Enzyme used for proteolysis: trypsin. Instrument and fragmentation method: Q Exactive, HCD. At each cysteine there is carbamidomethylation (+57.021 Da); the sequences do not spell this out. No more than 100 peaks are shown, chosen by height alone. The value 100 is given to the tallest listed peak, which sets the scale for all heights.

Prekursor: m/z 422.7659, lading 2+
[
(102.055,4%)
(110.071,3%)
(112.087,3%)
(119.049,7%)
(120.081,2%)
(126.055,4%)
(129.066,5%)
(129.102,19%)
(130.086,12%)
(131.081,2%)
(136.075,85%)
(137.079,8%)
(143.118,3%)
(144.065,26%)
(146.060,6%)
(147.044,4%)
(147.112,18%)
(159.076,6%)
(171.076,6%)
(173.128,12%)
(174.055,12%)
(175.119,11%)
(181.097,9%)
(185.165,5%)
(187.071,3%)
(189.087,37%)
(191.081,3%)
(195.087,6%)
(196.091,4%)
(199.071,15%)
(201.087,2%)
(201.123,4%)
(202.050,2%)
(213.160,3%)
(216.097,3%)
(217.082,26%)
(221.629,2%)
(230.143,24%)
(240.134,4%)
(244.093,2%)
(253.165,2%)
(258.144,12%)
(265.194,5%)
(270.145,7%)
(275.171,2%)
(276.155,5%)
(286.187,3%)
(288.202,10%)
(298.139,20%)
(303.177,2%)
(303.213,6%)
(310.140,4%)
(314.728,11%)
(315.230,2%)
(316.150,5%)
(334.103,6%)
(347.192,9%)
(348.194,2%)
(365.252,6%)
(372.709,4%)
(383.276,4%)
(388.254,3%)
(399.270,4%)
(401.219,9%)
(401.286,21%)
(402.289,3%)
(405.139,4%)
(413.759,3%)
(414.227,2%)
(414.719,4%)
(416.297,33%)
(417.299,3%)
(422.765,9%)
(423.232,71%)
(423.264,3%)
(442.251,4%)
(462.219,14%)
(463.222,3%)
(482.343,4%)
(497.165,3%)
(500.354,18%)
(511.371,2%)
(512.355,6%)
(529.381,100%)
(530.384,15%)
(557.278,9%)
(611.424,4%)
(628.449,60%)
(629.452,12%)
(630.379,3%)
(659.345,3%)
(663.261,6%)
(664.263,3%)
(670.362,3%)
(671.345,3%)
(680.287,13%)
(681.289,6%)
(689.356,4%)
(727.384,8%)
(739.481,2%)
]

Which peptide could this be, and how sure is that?
1. DTVLLRK, firm, 99%

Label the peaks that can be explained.
112.087 → Imm-R-NH3
129.102 → y1-H2O
130.086 → y1-NH3
147.112 → y1
173.128 → internal TV-CO
185.165 → internal VL-CO
189.087 → a2
199.071 → b2-H2O
201.123 → internal TV
213.160 → internal VL
217.082 → b2
265.194 → y4++
286.187 → y2-NH3
298.139 → b3-H2O
303.213 → y2
314.728 → y5++
315.230 → y5++ M+1
316.150 → b3
365.252 → y6++
383.276 → internal LLR
399.270 → y3-NH3
413.759 → precursor-H2O++
416.297 → y3
417.299 → y3 M+1
422.765 → precursor++
423.264 → precursor++ M+1
482.343 → internal VLLR
511.371 → y4-H2O
512.355 → y4-NH3
529.381 → y4
530.384 → y4 M+1
611.424 → y5-NH3
628.449 → y5
629.452 → y5 M+1

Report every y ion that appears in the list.
y1, y2, y3, y4, y5 and y6.

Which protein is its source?
Dipeptidyl peptidase 3 (DPP3, Q9NY33), residues 660 to 666.

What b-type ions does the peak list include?
b2 and b3.